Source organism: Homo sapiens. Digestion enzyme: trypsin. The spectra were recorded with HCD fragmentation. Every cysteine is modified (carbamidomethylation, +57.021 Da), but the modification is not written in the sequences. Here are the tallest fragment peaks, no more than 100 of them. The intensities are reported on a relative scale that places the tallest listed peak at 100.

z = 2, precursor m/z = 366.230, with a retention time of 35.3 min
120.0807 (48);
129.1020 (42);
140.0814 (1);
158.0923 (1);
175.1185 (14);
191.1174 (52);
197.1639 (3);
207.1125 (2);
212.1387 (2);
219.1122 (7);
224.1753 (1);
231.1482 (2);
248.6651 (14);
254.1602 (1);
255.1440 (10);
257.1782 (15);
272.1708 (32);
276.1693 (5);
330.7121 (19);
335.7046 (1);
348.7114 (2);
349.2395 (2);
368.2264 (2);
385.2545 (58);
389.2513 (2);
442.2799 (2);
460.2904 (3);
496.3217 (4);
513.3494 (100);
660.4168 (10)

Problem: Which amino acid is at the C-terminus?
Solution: That is arginine (R).

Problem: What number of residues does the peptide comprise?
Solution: It contains 6 residues.

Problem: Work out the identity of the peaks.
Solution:
y1	175.1185
y2	272.1708
y3	385.2545
y4	513.3494
y4 2+	257.1782
y5	660.4168
y5 2+	330.7121
b2	219.1122
b4	460.2904
y1-NH3	158.0923
y2-H2O	254.1602
y2-NH3	255.1440
y3-NH3	368.2264
y4-NH3	496.3217
y4-NH3 2+	248.6651
b4-H2O	442.2799
a2	191.1174
int FK	276.1693
int FKL	389.2513
imm(F)	120.0807

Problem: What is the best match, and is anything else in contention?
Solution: AFKLPR, probability 0.99

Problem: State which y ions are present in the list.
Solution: y1, y2, y3, y4 and y5.

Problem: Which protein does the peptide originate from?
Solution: Leucine-rich repeats and immunoglobulin-like domains protein 1 (LRIG1, Q96JA1), residues 207 to 212.

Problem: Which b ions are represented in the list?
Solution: b2 and b4.

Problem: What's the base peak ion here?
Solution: m/z 513.3494 corresponds to y4, i.e. the last 4 residues (KLPR), charge 1+.